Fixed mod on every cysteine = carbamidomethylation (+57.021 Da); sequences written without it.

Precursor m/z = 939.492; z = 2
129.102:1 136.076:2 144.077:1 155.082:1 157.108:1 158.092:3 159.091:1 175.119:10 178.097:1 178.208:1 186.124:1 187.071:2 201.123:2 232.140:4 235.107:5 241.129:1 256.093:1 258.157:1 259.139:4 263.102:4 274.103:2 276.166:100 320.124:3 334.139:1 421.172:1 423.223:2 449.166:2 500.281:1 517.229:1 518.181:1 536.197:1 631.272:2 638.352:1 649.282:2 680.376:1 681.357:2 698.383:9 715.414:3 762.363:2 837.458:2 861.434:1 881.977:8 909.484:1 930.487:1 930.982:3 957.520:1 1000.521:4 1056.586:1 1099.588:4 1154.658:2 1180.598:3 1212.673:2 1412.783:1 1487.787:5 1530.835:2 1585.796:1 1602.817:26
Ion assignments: 175.12 y1; 276.17 y2; 698.38 y6; 715.41 y12^2; 881.98 y15^2; 263.10 b2; 320.12 b3; 449.17 b4; 536.20 b5; 649.28 b6; 762.36 b7; 861.43 b8; 1180.60 b10; 1487.79 b13; 1602.82 b14; 157.11 y1-H2O; 158.09 y1-NH3; 258.16 y2-H2O; 259.14 y2-NH3; 680.38 y6-H2O; 681.36 y6-NH3; 837.46 y7-NH3; 1000.52 y8-NH3; 1099.59 y9-NH3; 1212.67 y10-NH3; 1412.78 y12-NH3; 631.27 b6-H2O; 1585.80 b14-NH3; 235.11 a2; 421.17 a4; 930.49 parent-H2O^2; 930.98 parent-NH3^2; 187.07 internal GE; 201.12 internal SL; 256.09 internal GES-H2O; 274.10 internal GES; 334.14 internal FGE; 423.22 internal PPID; 136.08 Imm-Y
Best match: DFGESLLVYRPPIDTR
Confidence: 0.99
Formula: C85H132N22O26
Calculated monoisotopic mass: 1876.9683 Da
Cleavages seen: 12 of 15
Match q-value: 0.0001
Taxon: Escherichia coli
Order taken from the database: Y9-R10, P11-I13

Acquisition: Species sampled: Escherichia coli. Proteins were subjected to digestion with trypsin. MS2 spectra: HCD, acquired on Q Exactive.